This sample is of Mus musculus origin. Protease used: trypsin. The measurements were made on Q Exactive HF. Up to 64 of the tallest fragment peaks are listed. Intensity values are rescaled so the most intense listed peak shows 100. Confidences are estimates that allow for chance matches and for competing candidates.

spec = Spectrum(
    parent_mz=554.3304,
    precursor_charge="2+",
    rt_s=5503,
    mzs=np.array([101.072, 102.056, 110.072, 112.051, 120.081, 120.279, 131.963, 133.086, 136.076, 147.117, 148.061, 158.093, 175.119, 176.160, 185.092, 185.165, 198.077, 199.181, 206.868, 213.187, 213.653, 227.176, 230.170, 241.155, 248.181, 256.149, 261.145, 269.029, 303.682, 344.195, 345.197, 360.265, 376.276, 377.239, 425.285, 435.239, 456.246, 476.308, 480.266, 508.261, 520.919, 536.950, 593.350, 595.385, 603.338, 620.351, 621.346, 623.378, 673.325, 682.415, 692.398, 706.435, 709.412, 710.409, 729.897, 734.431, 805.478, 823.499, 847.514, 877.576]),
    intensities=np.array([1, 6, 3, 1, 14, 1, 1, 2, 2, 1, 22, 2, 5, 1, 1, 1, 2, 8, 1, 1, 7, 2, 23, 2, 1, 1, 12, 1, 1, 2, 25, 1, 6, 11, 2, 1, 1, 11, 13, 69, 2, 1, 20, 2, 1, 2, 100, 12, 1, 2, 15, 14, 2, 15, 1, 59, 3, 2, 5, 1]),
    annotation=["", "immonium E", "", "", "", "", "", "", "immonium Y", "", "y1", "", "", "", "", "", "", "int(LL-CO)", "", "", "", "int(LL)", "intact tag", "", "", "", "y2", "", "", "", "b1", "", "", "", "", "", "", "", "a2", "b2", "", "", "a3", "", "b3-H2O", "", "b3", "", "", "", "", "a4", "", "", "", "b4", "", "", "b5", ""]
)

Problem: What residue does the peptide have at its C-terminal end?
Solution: Glutamate, written E.

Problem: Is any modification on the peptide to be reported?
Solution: Yes, it has a TMT 6/10/11-plex tag on the N-terminus.

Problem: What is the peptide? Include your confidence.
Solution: (+229.16)-DYLLLLE
Assignment confidence: 99%
Lower-ranked matches: none close

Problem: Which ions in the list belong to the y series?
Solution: y1 and y2.

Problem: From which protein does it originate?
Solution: Ankyrin repeat and SOCS box protein 8 (Asb8, Q91ZT9), residues 282 to 288.

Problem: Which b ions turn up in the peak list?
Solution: b1, b2, b3, b4 and b5.